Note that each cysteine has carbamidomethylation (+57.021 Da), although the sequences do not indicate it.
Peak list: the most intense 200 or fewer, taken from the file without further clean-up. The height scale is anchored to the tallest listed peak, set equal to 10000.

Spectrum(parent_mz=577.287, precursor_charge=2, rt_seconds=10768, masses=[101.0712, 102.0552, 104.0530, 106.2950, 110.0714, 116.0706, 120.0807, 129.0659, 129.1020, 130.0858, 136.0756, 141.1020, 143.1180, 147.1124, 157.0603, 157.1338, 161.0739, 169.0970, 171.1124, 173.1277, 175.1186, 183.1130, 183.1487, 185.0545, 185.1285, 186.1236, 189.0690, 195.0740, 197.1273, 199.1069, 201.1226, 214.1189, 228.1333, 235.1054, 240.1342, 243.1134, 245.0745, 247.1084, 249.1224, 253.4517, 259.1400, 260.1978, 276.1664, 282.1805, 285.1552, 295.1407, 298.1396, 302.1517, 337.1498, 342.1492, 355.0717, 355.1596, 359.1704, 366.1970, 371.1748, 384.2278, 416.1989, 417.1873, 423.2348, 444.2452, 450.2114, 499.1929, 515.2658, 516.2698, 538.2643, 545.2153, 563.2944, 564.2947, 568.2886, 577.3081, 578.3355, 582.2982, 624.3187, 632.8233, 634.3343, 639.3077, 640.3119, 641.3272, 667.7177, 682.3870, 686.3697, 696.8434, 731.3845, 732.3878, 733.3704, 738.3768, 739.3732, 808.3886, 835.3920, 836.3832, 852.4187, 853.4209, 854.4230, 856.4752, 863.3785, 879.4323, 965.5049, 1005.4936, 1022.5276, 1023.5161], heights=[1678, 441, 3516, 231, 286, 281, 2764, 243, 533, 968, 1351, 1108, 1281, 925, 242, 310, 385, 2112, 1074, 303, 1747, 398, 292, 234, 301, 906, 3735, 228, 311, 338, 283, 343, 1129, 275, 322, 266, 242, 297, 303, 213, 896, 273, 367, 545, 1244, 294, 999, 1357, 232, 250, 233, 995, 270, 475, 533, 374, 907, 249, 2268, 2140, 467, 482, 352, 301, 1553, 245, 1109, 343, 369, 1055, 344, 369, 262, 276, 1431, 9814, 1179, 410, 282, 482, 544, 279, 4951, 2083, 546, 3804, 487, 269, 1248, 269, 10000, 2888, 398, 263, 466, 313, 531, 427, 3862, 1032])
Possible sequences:
* MGINVTDFTR (confident, 99%)
Modifications: none | Formula: C49H80N14O16S | Monoisotopic mass: 1152.5597 Da | Matched intensity: 60% | Cleavages seen: 9 of 9 | Protein: Myosin-11 (MYH11, P35749)
Ion assignments:
  104.0530 imm(M)
  120.0807 imm(F)
  143.1180 int GI-CO
  161.0739 a2
  171.1124 int GI
  173.1277 int VT-CO
  175.1186 y1
  183.1130 int VT-H2O
  186.1236 int NV-CO
  189.0690 b2
  201.1226 int VT
  214.1189 int NV
  228.1333 int IN
  249.1224 int FT
  259.1400 y2-NH3
  276.1664 y2
  285.1552 int GIN
  302.1517 b3
  416.1989 b4
  423.2348 y3
  515.2658 b5
  538.2643 y4
  568.2886 precursor-H2O²⁺
  639.3077 y5
  640.3119 y5 13C
  738.3768 y6
  739.3732 y6 13C
  835.3920 y7-NH3
  852.4187 y7
  853.4209 y7 13C
  854.4230 y7 13C2
  965.5049 y8
  1005.4936 y9-NH3
  1022.5276 y9

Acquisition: The origin of the sample is Homo sapiens. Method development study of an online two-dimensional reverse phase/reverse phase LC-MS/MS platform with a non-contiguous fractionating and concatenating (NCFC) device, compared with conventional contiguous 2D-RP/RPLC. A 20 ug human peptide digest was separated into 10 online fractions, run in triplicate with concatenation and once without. Experimental condition: fraction: 10. For these spectra the fragmentation method was HCD.